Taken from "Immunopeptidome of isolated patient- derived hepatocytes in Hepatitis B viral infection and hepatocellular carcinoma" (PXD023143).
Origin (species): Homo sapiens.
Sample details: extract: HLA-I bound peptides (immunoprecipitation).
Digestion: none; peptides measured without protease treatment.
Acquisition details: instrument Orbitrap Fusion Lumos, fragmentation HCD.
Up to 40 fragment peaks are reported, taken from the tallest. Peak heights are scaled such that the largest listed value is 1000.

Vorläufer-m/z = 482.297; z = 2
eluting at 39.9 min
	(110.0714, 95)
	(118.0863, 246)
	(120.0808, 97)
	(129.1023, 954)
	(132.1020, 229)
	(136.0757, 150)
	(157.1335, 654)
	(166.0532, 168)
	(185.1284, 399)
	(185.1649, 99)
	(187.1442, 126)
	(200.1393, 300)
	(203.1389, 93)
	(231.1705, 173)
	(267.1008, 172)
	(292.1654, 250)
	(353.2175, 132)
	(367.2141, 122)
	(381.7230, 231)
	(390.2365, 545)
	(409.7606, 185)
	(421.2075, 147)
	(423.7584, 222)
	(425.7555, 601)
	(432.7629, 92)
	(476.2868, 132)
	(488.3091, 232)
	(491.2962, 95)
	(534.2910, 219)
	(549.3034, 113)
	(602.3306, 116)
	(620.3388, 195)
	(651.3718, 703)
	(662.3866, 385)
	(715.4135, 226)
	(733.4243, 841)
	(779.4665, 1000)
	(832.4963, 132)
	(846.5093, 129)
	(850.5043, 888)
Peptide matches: {"IAKYKELV": "firm, 99%"}
Modified residues: none | Elemental formula: C46H78N10O12 | Monoisotopic mass: 962.5801 Da | Intensity explained: 74% | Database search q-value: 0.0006 | Protein match: Histamine N-methyltransferase (HNMT, P50135) | Organism: Homo sapiens | Measured neutral mass: 962.579 Da
Fragment assignments: 118.0863 y1, 136.0757 immonium Y, 157.1335 a2, 185.1284 b2, 200.1393 internal AK, 231.1705 y2, 292.1654 internal KY, 367.2141 b6^2+, 381.7230 y6-NH3^2+, 390.2365 y6^2+, 421.2075 internal YKE, 423.7584 b7^2+, 425.7555 y7^2+, 476.2868 b4, 488.3091 y4, 491.2962 internal AKYK, 534.2910 internal YKEL, 549.3034 internal KYKE, 651.3718 y5, 715.4135 b6-H2O, 733.4243 b6, 779.4665 y6, 832.4963 y7-H2O, 846.5093 b7, 850.5043 y7